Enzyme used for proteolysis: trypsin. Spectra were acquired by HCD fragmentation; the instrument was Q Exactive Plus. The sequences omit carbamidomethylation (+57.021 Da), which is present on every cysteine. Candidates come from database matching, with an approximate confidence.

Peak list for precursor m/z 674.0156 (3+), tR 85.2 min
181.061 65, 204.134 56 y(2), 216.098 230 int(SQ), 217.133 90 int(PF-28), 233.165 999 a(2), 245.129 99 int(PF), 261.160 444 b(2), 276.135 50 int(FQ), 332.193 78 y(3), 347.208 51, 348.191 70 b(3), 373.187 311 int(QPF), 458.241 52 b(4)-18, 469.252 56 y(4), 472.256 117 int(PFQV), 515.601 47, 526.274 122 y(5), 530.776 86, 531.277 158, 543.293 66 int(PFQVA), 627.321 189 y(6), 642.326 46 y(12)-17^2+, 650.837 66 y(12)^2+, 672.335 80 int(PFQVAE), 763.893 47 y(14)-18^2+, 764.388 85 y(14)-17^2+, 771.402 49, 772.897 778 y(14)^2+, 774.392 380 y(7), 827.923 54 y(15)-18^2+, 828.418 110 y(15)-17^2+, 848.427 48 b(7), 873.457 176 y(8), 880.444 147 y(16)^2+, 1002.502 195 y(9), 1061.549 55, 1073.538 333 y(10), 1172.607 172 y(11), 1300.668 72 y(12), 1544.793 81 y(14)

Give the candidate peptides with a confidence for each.
1) FLSQPFQVAEVFTGHQGK [99%]

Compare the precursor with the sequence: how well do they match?
theoretical_mz=674.0144; error=+1.8 ppm.

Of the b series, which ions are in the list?
b2, b3 and b7.

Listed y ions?
y2, y3, y4, y5, y6, y7, y8, y9, y10, y11, y12, y14 and y16.